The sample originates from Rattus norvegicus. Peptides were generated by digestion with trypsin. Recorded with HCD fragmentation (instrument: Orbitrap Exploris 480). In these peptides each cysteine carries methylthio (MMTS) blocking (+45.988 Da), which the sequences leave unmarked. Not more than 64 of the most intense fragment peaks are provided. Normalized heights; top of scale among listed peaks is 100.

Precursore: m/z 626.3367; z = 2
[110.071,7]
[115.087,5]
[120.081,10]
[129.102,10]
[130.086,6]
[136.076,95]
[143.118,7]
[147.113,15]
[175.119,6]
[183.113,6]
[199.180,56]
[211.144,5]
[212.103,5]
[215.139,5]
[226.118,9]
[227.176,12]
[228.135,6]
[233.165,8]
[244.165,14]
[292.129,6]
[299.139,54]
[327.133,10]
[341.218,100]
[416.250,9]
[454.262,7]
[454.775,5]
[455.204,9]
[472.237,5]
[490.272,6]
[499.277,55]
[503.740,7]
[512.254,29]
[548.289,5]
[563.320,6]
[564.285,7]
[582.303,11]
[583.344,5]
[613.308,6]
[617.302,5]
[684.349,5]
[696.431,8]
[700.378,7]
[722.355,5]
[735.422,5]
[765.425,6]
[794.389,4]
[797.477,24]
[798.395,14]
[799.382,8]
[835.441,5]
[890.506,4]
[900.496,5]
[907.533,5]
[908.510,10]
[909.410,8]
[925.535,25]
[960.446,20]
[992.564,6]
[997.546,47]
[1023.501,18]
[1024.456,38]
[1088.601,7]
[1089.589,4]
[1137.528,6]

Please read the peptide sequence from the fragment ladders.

The precursor sits at m/z 626.3367 with charge 2+, so the neutral mass is 1250.659 Da.

y ladder as read from the C-terminus, with water plus a proton (19.018) as the base:
y1 147.113: +128.095 = K
y2 244.165: +97.052 = P
y3 341.218: +97.053 = P
y5 583.344: +242.126 = a gap that may be E + L/I, or K + N (this step gives no order)
y6 696.431: +113.087 = L/I
y7 797.477: +101.046 = T
y8 925.535: +128.058 = Q
y9 1088.601: +163.066 = Y
From the last y ion up to MH+: 163.07 = Y

Sequence with mass gaps: YYQTL[242.126]PPK. Each L may be isoleucine.

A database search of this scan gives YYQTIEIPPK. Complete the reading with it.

242.126 = EI (calculated 242.127)
The peptide's calculated mass is 1250.655 Da.

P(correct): 99%
Peak annotations: 147.113 y1 | 244.165 y2 | 341.218 y3 | 583.344 y5 | 696.431 y6 | 797.477 y7 | 925.535 y8 | 1088.601 y9 | 327.133 b2 | 129.102 y1-H2O | 130.086 y1-NH3 | 907.533 y8-H2O | 908.510 y8-NH3 | 454.262 y8-H2O^2+ | 299.139 a2 | 211.144 int(IP) | 215.139 int(TI) | 292.129 int(YQ) | 472.237 int(QTIE) | 136.076 Imm-Y